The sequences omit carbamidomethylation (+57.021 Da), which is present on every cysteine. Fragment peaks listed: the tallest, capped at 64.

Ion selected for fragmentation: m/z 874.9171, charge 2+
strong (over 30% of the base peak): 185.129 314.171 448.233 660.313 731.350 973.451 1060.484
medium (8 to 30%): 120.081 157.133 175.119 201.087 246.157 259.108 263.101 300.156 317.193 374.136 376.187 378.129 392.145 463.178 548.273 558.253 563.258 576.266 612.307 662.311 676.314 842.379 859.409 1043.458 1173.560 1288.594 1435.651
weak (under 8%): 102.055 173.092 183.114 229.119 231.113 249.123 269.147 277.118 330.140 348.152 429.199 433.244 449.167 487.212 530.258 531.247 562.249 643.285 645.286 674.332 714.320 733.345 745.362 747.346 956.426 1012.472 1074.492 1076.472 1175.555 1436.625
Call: no reliable match

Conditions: The sample analysed here came from Arabidopsis thaliana. Digestion: trypsin. Fragmentation: HCD; instrument: Q Exactive HF.